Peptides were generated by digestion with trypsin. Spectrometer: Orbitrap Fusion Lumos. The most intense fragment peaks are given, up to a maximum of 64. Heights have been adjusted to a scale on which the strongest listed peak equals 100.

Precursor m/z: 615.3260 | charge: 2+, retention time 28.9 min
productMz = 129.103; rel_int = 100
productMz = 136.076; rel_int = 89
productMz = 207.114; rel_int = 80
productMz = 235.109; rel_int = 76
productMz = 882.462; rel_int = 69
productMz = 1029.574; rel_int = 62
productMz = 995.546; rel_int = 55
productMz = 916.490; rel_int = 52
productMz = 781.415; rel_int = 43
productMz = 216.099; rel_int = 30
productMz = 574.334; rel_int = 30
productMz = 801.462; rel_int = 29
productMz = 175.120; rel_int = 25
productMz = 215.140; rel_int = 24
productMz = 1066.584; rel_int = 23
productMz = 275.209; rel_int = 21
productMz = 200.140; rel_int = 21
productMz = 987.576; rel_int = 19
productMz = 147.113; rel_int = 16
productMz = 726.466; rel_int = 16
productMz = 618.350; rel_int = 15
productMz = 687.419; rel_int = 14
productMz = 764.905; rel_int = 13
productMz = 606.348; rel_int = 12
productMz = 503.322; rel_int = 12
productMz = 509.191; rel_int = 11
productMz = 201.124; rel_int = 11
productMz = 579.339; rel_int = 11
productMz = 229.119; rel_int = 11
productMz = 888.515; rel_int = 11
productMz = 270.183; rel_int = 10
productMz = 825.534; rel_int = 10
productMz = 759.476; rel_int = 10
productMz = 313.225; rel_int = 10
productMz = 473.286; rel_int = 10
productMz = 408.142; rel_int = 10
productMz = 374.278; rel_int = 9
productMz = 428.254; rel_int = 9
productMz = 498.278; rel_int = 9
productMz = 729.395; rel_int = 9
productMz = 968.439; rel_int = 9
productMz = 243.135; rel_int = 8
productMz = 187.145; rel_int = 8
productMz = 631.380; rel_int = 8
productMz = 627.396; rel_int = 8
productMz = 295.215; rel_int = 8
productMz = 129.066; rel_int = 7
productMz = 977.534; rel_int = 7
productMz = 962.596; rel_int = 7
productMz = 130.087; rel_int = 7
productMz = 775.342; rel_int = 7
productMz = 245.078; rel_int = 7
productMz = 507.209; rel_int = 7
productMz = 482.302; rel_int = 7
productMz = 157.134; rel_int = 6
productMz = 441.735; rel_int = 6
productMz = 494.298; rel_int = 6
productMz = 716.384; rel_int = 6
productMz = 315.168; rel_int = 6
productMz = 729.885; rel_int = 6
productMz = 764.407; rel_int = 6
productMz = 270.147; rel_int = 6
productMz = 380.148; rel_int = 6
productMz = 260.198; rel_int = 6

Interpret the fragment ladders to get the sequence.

The precursor's neutral mass is 1228.637 Da, given m/z 615.3260 and charge 2+.

y ions, from the C-terminus, starting at water plus a proton (19.018):
y1 147.113: +128.095 = K
y2 275.209: +128.096 = K
y3 374.278: +99.069 = V
y4 503.322: +129.044 = E
y5 618.350: +115.028 = maybe D
y6 781.415: +163.065 = Y
y7 882.462: +101.047 = T
y8 995.546: +113.084 = L/I
y9 1066.584: +71.038 = A
End of the y ladder to MH+: 163.06 = Y

From these steps alone: YALTY[gap 115.028]EVKK. Each L may be isoleucine.

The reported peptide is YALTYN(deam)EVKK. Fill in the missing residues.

Gap 115.028 -> N(deam) (115.027)
Calculated mass 1228.634 Da; observed 1228.637 Da.

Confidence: very strong
Annotated peaks: y1-H2O = 129.103, y1-NH3 = 130.087, Imm-Y = 136.076, y1 = 147.113, internal LT-CO = 187.145, internal EV-CO = 201.124, a2 = 207.114, internal LT = 215.140, internal EV = 229.119, b2 = 235.109, internal N(deam)E = 245.078, y2 = 275.209, y3 = 374.278, internal TYN(deam) = 380.148, internal YN(deam)E = 408.142, y7(2+) = 441.735, y8(2+) = 498.278, y4 = 503.322, internal YN(deam)EV = 507.209, internal TYN(deam)E = 509.191, y5 = 618.350, y6 = 781.415, y7 = 882.462, y8-H2O = 977.534, y8 = 995.546, y9 = 1066.584